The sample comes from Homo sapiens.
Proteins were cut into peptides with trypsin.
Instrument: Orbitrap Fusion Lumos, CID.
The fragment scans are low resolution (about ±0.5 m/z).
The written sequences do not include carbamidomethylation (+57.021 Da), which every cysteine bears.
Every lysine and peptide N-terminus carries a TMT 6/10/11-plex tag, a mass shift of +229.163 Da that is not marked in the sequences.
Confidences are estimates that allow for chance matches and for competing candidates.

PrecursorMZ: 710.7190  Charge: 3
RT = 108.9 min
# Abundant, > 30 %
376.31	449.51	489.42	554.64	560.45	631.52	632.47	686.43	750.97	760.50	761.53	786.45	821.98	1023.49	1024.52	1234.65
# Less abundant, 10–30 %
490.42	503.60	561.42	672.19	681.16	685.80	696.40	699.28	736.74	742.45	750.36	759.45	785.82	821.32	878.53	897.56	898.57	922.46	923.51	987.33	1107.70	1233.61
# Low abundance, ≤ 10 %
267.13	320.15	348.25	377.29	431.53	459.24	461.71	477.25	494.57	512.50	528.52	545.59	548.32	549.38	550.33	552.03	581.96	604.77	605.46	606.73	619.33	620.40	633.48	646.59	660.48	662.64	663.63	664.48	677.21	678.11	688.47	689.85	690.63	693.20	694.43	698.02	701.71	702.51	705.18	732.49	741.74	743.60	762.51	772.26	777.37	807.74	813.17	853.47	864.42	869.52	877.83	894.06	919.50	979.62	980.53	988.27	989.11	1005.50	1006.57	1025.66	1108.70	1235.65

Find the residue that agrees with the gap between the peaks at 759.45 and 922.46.
They sit 163.01 apart, and that matches tyrosine (Y) (residue mass 163.06).

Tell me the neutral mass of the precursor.
The value is 2129.135 Da, the product of (m/z − 1.00728) and 3.

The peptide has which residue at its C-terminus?
It is lysine (K).

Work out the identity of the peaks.
  376.31 y1
  489.42 y2
  560.45 y3
  631.52 y4
  760.50 y5
  897.56 y6
  449.51 y6^2+
  1107.70 y8
  554.64 y8^2+
  686.43 y10^2+
  459.24 b2
  759.45 b4
  922.46 b5
  1023.49 b6
  1233.61 b8
  685.80 b9^2+
  750.36 b10^2+
  785.82 b11^2+
  821.32 b12^2+
  1005.50 b6-18
  1006.57 b6-17
  742.45 y5-18 or b4-17
  777.37 b11-17^2+ or b11-18^2+
  377.29 y1 isotope
  490.42 y2 isotope
  561.42 y3 isotope
  632.47 y4 isotope
  761.53 y5 isotope

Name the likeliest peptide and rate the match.
DNWNYTPLHEAAIK
Probability correct: 0.99

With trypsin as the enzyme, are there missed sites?
No site was missed.

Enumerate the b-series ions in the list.
b2, b4, b5, b6, b8, b9, b10, b11 and b12.

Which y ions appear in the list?
y1, y2, y3, y4, y5, y6, y8 and y10.